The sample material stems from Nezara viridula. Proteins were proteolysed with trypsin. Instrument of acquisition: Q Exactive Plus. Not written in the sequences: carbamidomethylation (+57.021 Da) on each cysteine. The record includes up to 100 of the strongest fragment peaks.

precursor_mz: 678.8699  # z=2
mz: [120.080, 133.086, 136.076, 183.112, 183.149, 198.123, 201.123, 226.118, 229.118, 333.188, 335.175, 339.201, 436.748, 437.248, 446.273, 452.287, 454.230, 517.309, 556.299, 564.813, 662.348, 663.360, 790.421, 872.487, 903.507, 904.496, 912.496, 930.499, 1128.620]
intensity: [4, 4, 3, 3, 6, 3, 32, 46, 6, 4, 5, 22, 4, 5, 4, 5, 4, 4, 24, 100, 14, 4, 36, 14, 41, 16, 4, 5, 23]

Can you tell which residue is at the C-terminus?
Arginine [R].

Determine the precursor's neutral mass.
The neutral mass is 1355.725 Da, from (m/z − 1.00728) × 2.

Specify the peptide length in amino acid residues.
12 residues in total.

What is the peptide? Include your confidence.
DIPQLICAITGR (99%)

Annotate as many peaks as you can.
564.813: y10 2+, 226.118: internal PQ, 903.507: y8, 790.421: y7, 201.123: a2, 556.299: y10-NH3 2+, 1128.620: y10, 339.201: internal IPQ, 229.118: b2, 452.287: internal IPQL, 517.309: y5, 454.230: b4, 446.273: y4, 333.188: y3, 198.123: internal PQ-CO